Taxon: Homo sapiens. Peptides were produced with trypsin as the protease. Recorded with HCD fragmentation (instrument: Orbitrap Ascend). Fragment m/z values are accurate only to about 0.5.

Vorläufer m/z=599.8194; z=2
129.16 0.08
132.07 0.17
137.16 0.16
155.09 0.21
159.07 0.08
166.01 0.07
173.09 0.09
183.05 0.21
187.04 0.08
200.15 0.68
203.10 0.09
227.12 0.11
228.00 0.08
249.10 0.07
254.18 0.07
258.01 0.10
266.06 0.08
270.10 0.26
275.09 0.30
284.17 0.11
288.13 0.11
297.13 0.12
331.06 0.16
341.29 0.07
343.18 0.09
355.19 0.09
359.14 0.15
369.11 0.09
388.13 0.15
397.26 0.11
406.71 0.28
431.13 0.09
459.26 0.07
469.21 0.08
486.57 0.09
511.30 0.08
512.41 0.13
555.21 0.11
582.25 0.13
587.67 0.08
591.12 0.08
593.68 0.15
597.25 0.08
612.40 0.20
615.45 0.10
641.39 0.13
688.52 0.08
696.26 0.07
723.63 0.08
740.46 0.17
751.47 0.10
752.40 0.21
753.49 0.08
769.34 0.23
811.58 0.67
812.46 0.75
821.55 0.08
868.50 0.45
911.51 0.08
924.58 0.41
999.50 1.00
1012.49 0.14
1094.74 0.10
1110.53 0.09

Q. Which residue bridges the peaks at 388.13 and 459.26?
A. gap=71.13; residue=alanine (A); residue mass=71.04

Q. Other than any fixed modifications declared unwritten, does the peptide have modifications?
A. Yes. What should be reported: carbamidomethylation on C2 and a heavy SILAC label on K11.

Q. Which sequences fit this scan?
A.
1) NC(+57.02)IAQTSAVVK(+8.01) - 0.99

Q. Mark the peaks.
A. y(1) (155.09); y(2) (254.18); y(5) (511.30); y(6) (612.40); y(7) (740.46); y(8) (811.58); y(9) (924.58); b(2) (275.09); b(3) (388.13); b(4) (459.26); b(6) (688.52); y(1)-H2O (137.16); b(2)-NH3 (258.01); a(4) (431.13)

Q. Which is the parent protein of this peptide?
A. Protein MIX23 (MIX23, Q4VC31), residues 73 to 83.

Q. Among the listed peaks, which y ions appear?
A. y1, y2, y5, y6, y7, y8 and y9.

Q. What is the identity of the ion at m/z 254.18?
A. That peak, m/z 254.18, is y(2): the last 2 residues (VK), charge 1+.